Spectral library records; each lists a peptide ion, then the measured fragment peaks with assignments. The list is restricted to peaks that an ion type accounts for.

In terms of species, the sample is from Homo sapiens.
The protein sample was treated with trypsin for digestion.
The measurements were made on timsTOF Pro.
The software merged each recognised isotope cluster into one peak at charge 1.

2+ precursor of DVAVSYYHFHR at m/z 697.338
-----
  286.139 52 = b3
  312.179 5 = y2
  459.249 20 = y3
  464.193 4 = int YYH
  546.253 5 = y8-NH3++
  551.227 10 = int SYYH
  596.315 14 = y4
  630.815 8 = y10-H2O++
  688.335 12 = prec-H2O++
  759.361 14 = y5
  922.434 5 = y6
  992.440 10 = y7-NH3
  1009.467 100 = y7
  1108.536 42 = y8
  1179.579 34 = y9
  1393.670 68 = prec
-----
How sure: 99%

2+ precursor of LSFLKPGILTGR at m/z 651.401
-----
  330.180 7 = b3-H2O
  348.191 7 = b3
  421.263 6 = y8++
  446.273 11 = y4
  559.356 4 = y5
  594.860 10 = y11++
  616.381 4 = y6
  696.403 2 = y7-NH3
  713.431 100 = y7
  841.527 13 = y8
  954.605 1 = y9
  1052.639 3 = b10-H2O
  1301.792 39 = prec
-----
How sure: 99%

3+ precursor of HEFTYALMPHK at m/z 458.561
-----
  258.117 14 = b4++
  284.167 39 = y2
  363.216 9 = y3-H2O
  381.223 100 = y3
  497.216 35 = b4-H2O
  512.263 46 = y4
  515.229 17 = b4
  625.343 12 = y5
  660.278 34 = b5-H2O
  696.384 26 = y6
  749.329 39 = b6
-----
How sure: 99%

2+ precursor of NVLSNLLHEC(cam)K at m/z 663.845
-----
  251.151 4 = int LH
  290.079 7 = int EC(cam)
  290.117 5 = y2-NH3
  307.139 10 = y2
  327.201 7 = b3
  343.668 7 = y5++
  414.236 14 = b4
  418.173 5 = y3-H2O
  436.185 18 = y3
  493.275 8 = int LLHE
  511.249 6 = b5-NH3
  528.275 6 = b5
  555.228 17 = y4-H2O
  573.241 71 = y4
  641.355 14 = b6
  655.333 15 = prec-NH3++
  686.326 66 = y5
  737.426 4 = b7-NH3
  896.418 8 = y7-NH3
  913.448 25 = y7
  1000.490 100 = y8
  1003.507 4 = b9-NH3
  1096.551 8 = y9-NH3
  1113.575 60 = y9
  1163.573 6 = b10-NH3
-----
How sure: 99%

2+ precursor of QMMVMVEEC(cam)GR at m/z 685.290
-----
  242.093 3 = b2-H2O
  260.102 10 = b2
  373.132 3 = b3-H2O
  374.119 17 = b3-NH3
  391.142 9 = b3
  392.177 3 = y3
  472.203 6 = b4-H2O
  473.189 22 = b4-NH3
  490.210 5 = b4
  521.212 10 = y4
  603.250 9 = b5-H2O
  650.255 58 = y5
  703.298 3 = b6-NH3
  749.324 42 = y6
  831.356 2 = b7-H2O
  880.367 100 = y7
  979.433 39 = y8
  1110.486 11 = y9
  1241.511 2 = y10
-----
How sure: 99%

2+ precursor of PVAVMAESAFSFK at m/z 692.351
-----
  268.165 24 = b3
  339.236 10 = a4
  367.232 33 = b4
  509.239 6 = y9++
  528.273 11 = y4
  668.350 6 = y6-H2O
  815.388 26 = y7
  856.438 5 = b9
  868.411 7 = y8-H2O
  886.431 31 = y8
  1017.471 62 = y9
  1116.545 28 = y10
  1169.564 3 = y11-H2O
  1187.576 48 = y11
  1286.626 3 = y12
  1383.702 100 = prec
-----
How sure: 99%